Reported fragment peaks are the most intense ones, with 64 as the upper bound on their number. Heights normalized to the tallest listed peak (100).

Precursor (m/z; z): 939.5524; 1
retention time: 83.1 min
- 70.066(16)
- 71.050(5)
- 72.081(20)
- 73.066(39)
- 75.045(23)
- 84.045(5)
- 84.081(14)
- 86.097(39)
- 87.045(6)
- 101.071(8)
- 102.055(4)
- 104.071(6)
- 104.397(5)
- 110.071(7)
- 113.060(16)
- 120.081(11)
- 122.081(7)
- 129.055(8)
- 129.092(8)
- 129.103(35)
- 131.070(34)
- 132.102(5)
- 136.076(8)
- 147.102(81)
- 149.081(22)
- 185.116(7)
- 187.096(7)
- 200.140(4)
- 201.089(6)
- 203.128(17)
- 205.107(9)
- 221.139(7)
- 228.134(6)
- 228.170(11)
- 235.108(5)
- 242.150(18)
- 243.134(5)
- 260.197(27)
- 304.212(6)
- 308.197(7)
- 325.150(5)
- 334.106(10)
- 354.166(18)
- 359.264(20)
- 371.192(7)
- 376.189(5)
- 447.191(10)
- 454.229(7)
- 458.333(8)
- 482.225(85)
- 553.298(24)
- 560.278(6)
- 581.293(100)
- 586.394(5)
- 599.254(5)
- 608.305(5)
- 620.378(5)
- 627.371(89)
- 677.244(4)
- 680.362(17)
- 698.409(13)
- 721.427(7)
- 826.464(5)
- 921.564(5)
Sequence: [-17.0265]-QEIQVVKL
Probability correct: 99%
Other possibilities: -
PTMs: cyclisation to pyroglutamate on the N-terminus
Elemental formula: C43H74N10O13
Theoretical neutral mass: 938.5437 Da
Bonds covered: 5 of 7
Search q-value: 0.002
From protein: Large ribosomal subunit protein bL19m (MRPL19, P49406)
Species: Homo sapiens
Measured neutral mass: 938.545 Da
Stretches of unproven order: Q1-I3
Interpreted peaks:
581.29	b5
482.23	b4
86.10	immonium L/I
260.20	y2
553.30	a5
72.08	immonium V
359.26	y3
354.17	b3
680.36	b6
84.08	immonium K-NH3
458.33	y4
101.07	immonium Q
454.23	a4
371.19	internal EIQ
586.39	y5
84.05	a1
132.10	y1
102.06	immonium E

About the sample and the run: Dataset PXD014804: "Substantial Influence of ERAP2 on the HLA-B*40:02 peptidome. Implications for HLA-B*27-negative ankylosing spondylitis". Derived from Homo sapiens. Sample conditions: strain: HMy2.C1R transfected with HLA-B*40:02; material: B lymphoblastoid cells; extract: HLA class I-bound peptides (W6/32 immunoaffinity, acid elution). Peptides analyzed as is, no protease digest. Instrument and fragmentation method: Q Exactive, HCD.